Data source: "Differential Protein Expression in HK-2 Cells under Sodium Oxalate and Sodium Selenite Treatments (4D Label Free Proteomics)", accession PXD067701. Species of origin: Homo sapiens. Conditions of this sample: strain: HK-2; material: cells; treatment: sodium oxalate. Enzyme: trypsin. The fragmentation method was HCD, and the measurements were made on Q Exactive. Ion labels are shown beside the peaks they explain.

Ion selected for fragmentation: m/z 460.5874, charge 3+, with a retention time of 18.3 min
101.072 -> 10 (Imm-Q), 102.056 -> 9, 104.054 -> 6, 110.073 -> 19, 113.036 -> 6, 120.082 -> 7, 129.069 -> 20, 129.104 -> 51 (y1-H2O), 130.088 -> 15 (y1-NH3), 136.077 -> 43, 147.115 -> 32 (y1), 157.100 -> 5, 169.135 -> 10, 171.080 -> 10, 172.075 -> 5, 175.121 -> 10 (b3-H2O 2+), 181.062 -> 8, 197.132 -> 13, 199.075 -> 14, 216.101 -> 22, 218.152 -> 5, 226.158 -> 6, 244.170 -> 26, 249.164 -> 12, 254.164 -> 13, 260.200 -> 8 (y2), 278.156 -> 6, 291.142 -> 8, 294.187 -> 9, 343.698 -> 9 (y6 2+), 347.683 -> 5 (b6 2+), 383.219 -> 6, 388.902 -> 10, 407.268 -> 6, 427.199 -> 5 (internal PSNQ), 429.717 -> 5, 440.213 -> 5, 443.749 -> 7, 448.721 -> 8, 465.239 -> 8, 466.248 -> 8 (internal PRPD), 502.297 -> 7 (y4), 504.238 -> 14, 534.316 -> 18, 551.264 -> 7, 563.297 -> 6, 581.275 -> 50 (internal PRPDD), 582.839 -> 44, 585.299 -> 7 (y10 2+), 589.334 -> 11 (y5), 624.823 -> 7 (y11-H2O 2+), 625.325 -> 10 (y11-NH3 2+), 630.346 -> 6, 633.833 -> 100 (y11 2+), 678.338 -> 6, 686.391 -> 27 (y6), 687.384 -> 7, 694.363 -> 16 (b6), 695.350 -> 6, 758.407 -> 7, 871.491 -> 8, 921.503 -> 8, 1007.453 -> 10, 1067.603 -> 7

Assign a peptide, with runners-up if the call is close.
IPRPDDPSNQIK
Reliability: 0.99
Also possible: -

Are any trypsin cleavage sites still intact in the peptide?
No missed cleavages.

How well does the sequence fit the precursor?
The error is +14.4 ppm, given a calculated m/z of 460.5808.

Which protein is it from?
Vigilin (HDLBP, Q00341), residues 186 to 197.

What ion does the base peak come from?
Assignment for m/z 633.833: y11 2+, i.e. the last 11 residues (PRPDDPSNQIK), charge 2+.